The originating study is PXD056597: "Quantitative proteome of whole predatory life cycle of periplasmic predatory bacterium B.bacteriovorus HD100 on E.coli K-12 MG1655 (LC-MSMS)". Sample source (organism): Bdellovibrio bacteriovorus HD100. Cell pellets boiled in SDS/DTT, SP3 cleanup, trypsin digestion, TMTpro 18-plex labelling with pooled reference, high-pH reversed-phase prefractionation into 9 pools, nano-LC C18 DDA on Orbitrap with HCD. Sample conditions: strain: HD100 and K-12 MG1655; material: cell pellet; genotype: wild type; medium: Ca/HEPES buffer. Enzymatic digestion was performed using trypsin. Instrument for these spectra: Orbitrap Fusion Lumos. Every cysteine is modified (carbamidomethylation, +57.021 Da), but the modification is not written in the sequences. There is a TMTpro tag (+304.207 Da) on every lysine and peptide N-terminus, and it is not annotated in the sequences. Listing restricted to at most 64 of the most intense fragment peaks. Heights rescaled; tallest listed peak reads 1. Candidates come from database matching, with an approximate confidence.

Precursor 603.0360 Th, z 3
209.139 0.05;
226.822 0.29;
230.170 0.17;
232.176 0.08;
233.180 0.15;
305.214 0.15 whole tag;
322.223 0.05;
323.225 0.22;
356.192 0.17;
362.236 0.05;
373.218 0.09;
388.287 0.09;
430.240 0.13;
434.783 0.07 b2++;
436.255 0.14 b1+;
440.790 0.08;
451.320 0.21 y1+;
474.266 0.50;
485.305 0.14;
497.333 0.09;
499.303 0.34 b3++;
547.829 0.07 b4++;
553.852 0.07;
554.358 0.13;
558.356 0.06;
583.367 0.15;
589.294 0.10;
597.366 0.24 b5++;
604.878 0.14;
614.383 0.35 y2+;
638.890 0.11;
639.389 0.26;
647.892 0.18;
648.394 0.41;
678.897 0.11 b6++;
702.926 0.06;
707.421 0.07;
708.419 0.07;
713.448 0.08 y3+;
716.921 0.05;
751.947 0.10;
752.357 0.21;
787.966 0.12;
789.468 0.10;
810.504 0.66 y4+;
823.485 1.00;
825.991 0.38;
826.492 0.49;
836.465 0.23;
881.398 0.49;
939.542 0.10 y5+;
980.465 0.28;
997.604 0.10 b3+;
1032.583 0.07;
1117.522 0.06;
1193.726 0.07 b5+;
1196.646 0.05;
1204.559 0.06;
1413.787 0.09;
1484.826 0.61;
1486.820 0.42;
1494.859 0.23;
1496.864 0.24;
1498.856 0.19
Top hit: MKEPVYK [99%]
Monoisotopic mass: 1806.0895 Da
Error: -1.8 ppm
Share of listed intensity explained: 22%
Source protein: Uridylate kinase (pyrH, Q6MGY5)
Location: 1-7
Taxon: Bdellovibrio bacteriovorus